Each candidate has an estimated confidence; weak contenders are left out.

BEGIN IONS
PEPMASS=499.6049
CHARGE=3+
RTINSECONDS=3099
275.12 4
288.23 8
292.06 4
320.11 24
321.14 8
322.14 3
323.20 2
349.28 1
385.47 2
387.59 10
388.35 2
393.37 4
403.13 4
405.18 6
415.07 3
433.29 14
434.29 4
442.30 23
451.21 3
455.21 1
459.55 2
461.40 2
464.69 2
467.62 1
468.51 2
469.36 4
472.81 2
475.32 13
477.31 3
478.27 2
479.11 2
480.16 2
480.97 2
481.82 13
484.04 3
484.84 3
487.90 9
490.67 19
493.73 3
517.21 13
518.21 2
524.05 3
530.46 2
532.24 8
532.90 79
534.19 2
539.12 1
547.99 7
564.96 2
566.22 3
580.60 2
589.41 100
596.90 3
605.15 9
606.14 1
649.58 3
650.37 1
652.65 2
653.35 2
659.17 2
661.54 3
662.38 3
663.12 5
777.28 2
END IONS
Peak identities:
288.23	y2
403.13	y3
517.21	y4
475.32	y5(2+)
532.90	y6(2+)
589.41	y7(2+)
442.30	y8(3+)
320.11	b3
433.29	b4
490.67	b6(2+)
605.15	b8(2+)
481.82	b6-18(2+)
292.06	a3
434.29	b4 iso1
518.21	y4 iso1
Candidate sequences:
* DGFIDK(tmtpro)NDLR: very high, 99%
Molecular formula: C59[13C]7H106N16[15N]2O21
Matched intensity: 68%
Cleavages seen: 7 of 9
Observed mass: 1495.793 Da

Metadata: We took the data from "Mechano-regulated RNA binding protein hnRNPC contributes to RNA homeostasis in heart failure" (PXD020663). The sample originates from Homo sapiens. Protease for the digest: trypsin. Acquired on Orbitrap Fusion Lumos with CID. Fragment tolerance: 0.5 m/z.